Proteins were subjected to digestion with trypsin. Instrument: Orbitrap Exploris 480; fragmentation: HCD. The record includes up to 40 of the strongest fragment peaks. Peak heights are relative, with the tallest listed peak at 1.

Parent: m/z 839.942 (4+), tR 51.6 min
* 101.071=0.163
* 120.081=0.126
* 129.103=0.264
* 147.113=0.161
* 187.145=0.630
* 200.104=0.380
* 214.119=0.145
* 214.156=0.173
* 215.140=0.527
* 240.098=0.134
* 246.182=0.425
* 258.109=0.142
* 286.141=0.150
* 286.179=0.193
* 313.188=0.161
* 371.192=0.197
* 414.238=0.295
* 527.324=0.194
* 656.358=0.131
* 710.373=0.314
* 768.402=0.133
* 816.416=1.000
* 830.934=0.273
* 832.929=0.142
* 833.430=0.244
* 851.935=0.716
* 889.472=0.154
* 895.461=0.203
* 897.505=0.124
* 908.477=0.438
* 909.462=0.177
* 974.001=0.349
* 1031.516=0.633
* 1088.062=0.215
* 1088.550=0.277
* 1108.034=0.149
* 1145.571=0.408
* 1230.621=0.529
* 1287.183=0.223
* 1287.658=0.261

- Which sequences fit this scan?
  TLAQIEQLGLDIDMLAPDHGLIFRGYDDVK
Assignment confidence: firm, 99%

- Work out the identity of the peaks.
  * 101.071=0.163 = immonium Q
* 120.081=0.126 = immonium F
* 129.103=0.264 = y1-18
* 147.113=0.161 = y1
* 187.145=0.630 = a2
* 200.104=0.380 = internal AQ
* 214.119=0.145 = unassigned
* 214.156=0.173 = unassigned
* 215.140=0.527 = b2
* 240.098=0.134 = internal EQ-18
* 246.182=0.425 = y2
* 258.109=0.142 = internal EQ
* 286.141=0.150 = internal GLD
* 286.179=0.193 = b3
* 313.188=0.161 = internal LAQ
* 371.192=0.197 = internal QIE
* 414.238=0.295 = b4
* 527.324=0.194 = b5
* 656.358=0.131 = b6
* 710.373=0.314 = y12^2
* 768.402=0.133 = unassigned
* 816.416=1.000 = y14^2
* 830.934=0.273 = unassigned
* 832.929=0.142 = unassigned
* 833.430=0.244 = unassigned
* 851.935=0.716 = y15^2
* 889.472=0.154 = unassigned
* 895.461=0.203 = unassigned
* 897.505=0.124 = b8
* 908.477=0.438 = y16^2
* 909.462=0.177 = unassigned
* 974.001=0.349 = y17^2
* 1031.516=0.633 = y18^2
* 1088.062=0.215 = y19^2
* 1088.550=0.277 = unassigned
* 1108.034=0.149 = unassigned
* 1145.571=0.408 = y20^2
* 1230.621=0.529 = y22^2
* 1287.183=0.223 = unassigned
* 1287.658=0.261 = unassigned

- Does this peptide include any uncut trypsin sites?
  The chain stayed uncut after R24, which makes 1.

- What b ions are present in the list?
  b2, b3, b4, b5, b6 and b8.